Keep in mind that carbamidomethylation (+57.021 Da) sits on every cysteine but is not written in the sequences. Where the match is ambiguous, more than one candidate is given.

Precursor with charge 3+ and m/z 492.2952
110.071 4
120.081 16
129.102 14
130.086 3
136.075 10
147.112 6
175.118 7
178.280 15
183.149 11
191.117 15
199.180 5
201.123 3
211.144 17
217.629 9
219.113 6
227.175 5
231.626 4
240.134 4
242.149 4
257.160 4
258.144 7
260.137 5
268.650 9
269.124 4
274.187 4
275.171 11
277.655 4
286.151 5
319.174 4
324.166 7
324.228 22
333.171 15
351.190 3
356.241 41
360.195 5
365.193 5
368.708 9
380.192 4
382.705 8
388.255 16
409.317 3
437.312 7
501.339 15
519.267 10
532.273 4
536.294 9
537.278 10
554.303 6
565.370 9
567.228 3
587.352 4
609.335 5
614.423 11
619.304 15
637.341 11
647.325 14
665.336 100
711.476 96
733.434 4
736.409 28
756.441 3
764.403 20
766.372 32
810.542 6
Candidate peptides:
- ERPPGQVPLIIQK [99%]
Modifications: none
Formula: C67H115N19O18
Theoretical neutral mass: 1473.8667 Da
Precursor mass error: -2.0 ppm
Matched intensity: 72%
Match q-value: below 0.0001
Source protein: Rho GTPase-activating protein SYDE1 (SYDE1, Q6ZW31)
Order taken from the database: E1-R2, P3-G5
What each peak is: 147.11 [y1]; 275.17 [y2]; 388.26 [y3]; 501.34 [y4]; 614.42 [y5]; 711.48 [y6]; 356.24 [y6^2]; 810.54 [y7]; 286.15 [b2]; 537.28 [b5]; 665.34 [b6]; 333.17 [b6^2]; 764.40 [b7]; 382.71 [b7^2]; 129.10 [y1-18]; 130.09 [y1-17]; 257.16 [y2-18]; 258.14 [y2-17]; 269.12 [b2-17]; 365.19 [b3-18]; 231.63 [b4-18^2]; 519.27 [b5-18]; 260.14 [b5-18^2]; 647.33 [b6-18]; 324.17 [b6-18^2]; 637.34 [a6]; 736.41 [a7]; 183.15 [internal PL-28]; 199.18 [internal LI-28]; 211.14 [internal PL]; 227.18 [internal LI]; 242.15 [internal IQ]; 324.23 [internal PLI]; 380.19 [internal PPGQ]; 437.31 [internal PLII]; 565.37 [internal PLIIQ]

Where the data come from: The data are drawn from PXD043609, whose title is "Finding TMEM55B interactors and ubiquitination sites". In terms of species, the sample is from Homo sapiens. Sample conditions: strain: U2OS; material: cells; genotype: overexpression of TMEM55B-GFP; extract: GFP immunoprecipitation, gel bands. Digestion enzyme: trypsin. Instrument used: Orbitrap Fusion Lumos. Fragmentation used: HCD.